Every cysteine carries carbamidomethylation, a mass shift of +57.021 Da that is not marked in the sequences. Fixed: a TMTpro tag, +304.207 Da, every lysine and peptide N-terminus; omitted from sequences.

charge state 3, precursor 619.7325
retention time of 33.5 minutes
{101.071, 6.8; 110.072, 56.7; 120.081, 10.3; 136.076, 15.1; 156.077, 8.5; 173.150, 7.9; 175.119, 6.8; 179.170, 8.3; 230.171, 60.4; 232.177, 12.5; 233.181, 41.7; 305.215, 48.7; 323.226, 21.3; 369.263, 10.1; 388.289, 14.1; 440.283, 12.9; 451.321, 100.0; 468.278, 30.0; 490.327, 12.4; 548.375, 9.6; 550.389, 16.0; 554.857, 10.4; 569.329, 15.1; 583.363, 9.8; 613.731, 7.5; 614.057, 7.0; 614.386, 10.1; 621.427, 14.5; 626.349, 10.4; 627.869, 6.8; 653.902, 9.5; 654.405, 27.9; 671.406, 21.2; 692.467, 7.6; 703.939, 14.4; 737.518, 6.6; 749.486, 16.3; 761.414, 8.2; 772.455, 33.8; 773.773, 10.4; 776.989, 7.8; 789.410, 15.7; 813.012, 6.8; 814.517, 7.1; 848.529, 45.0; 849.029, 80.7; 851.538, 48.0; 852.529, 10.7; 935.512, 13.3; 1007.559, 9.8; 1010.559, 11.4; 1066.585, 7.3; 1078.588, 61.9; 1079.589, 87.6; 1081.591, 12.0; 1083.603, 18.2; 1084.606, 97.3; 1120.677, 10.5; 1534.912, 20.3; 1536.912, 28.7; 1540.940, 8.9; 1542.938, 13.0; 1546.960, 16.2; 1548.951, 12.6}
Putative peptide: KLEEGAAVK
Estimated confidence: 90%
Modified residues: only the fixed ones; Molecular formula: C65[13C]21H148N14[15N]6O23; Calculated mass: 1856.1553 Da; Explained intensity: 23%; Bonds covered: 8 of 8; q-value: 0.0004; Source protein: CapZ-interacting protein (RCSD1, Q6JBY9); Observed mass: 1856.176 Da
Assignments: 451.321 is y1+, 550.389 is y2+, 621.427 is y3+, 692.467 is y4+, 749.486 is y5+, 1007.559 is y7+, 737.518 is b1+, 369.263 is b1++, 490.327 is b3++, 554.857 is b4++, 583.363 is b5++, 654.405 is b7++, 703.939 is b8++, 613.731 is precursor-H2O+++, 614.057 is precursor-NH3+++, 305.215 is intact tag, 614.386 is precursor-NH3+++ 13C

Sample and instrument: Species sampled: Homo sapiens. Enzyme: trypsin. Spectra from Q Exactive HF, fragmentation method HCD.